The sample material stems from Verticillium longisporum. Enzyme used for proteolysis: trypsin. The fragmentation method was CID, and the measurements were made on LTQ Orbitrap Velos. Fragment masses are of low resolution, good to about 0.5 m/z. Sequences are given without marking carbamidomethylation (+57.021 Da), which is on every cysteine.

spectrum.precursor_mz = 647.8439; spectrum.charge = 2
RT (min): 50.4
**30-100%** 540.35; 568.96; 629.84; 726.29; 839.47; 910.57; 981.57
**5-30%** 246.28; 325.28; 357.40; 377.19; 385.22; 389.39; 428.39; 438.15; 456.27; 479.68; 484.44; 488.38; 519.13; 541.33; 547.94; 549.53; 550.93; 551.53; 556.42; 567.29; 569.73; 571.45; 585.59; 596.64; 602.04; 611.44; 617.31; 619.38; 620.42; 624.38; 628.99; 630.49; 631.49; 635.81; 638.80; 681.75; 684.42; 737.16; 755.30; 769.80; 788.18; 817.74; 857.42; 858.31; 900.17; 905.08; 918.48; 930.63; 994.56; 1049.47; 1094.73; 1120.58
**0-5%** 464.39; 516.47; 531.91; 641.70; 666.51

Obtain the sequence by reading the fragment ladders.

The neutral mass is 1293.673 Da for the 2+ precursor at m/z 647.8439.

y series, reading in from the C-terminus, initial value water plus a proton (19.018):
y2 246.28: +227.26 = a gap (could be A + R, or K/Q + V, or L/I + N, in either order)
y3 377.19: +130.91 = M
y4 540.35: +163.16 = Y
y5 611.44: +71.09 = A
y6 726.29: +114.85 = D
y7 839.47: +113.18 = L/I
y8 910.57: +71.10 = A
y9 981.57: +71.00 = A
y10 1094.73: +113.16 = L/I
The last y ion falls 199.95 short of MH+, which corresponds to a gap (could be A + E, or L/I + S, or T + V, in either order)

The b ions, taken from the N-terminus, build up from a proton (1.007):
b 385.22: +384.21 = a gap, left open
b 456.27: +71.05 = A
b 684.42: +228.15 = a gap (could be D + L/I, or E + V, or M + P, or N + N, in either order)
b 755.30: +70.88 = A
b 918.48: +163.18 = Y
b 1049.47: +130.99 = M
b 1120.58: +71.11 = A
How far from the last b ion to MH+ minus water? 156.09 = R

Result: [gap 199.95]LAALDAYMAR, incomplete where a mass is shown. Any L could be I.

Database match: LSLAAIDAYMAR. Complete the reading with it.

The gap of 199.95 is LS, calculated 200.116.
Total: 1293.675 Da calculated, 1293.673 Da from the precursor.

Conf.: 99%
Fragment matches:
246.28: y2
377.19: y3
385.22: b4
428.39: a5
438.15: b5-H2O
456.27: b5
540.35: y4
547.94: y10 2+
611.44: y5
638.80: p-H2O 2+
666.51: b7-H2O
684.42: b7
726.29: y6
755.30: b8
839.47: y7
910.57: y8
918.48: b9
981.57: y9
1049.47: b10
1094.73: y10
1120.58: b11